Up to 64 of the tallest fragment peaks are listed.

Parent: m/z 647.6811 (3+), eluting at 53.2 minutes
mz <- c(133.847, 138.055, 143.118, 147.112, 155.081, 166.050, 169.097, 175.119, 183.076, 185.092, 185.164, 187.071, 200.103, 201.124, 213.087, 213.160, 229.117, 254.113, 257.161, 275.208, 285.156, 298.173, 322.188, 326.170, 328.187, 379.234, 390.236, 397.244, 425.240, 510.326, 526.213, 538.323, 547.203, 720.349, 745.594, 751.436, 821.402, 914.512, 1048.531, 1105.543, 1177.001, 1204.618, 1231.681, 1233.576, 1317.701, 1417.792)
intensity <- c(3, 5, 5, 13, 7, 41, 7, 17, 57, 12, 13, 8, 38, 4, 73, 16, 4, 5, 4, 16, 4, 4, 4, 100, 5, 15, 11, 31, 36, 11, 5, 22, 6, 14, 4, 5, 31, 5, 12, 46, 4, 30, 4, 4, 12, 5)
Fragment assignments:
326.170  int PDL
183.076  b2-NH3
1105.543  y11
200.103  b2
425.240  int PDLV
821.402  y7
1204.618  y12
538.323  int PDLVI
275.208  y2
720.349  y6
147.112  y1
1048.531  y10
1317.701  y13
390.236  y3
328.187  int DLV
285.156  int GGGI
Proposed sequence: AQPDLVIVGGGITSQDDKK
Match confidence: 0.99
Elemental formula: C83H141N23O30
Error: +0.0 ppm
Bonds covered: 10 of 18
From protein: 3-hexulose-6-phosphate synthase (hxlA, A0A0B6A5I4)
Location: 179-197
Organism: Priestia megaterium

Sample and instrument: Taxonomy: Priestia megaterium NBRC 15308 = ATCC 14581. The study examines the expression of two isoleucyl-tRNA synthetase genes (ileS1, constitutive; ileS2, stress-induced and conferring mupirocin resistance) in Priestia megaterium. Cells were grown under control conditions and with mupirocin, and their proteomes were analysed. Proteins were proteolysed with trypsin. Instrument used: Q Exactive.